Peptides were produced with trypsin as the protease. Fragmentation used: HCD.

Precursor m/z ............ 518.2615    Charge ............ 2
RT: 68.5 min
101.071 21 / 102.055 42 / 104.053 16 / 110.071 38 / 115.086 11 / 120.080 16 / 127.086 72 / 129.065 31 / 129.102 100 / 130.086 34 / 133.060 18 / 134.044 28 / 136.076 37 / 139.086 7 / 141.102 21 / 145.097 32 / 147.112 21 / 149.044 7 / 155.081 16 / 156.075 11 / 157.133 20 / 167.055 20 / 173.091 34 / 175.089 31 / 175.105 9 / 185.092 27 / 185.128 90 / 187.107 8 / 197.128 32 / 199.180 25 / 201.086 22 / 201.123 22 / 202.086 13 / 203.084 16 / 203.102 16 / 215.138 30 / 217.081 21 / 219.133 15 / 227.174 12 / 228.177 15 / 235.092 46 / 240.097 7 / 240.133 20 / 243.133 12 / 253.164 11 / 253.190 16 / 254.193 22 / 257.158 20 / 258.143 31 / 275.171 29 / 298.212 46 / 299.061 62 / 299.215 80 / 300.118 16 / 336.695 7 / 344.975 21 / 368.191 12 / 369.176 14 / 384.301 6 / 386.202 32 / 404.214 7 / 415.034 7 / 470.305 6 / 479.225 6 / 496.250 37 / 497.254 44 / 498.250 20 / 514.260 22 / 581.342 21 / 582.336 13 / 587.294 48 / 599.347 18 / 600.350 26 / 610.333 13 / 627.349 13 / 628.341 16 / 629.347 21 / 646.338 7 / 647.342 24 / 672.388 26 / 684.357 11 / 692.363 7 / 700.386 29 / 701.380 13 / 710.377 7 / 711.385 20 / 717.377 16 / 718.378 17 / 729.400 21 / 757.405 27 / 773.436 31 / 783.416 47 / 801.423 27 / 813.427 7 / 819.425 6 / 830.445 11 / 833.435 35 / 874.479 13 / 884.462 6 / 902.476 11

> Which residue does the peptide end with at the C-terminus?
Aspartate (D).

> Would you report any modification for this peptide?
Nope.

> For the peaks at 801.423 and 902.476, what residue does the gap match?
Spacing 101.053 -> threonine (T), residue mass 101.048.

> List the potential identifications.
AMLRDLTTD
Estimated probability: 98%

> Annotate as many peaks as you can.
104.053 [immonium M] | 134.044 [y1] | 175.089 [a2] | 203.084 [b2] | 217.081 [y2-H2O] | 235.092 [y2] | 587.294 [b5] | 672.388 [a6] | 700.386 [b6] | 773.436 [a7] | 783.416 [b7-H2O] | 801.423 [b7] | 833.435 [y7] | 874.479 [a8] | 884.462 [b8-H2O] | 902.476 [b8]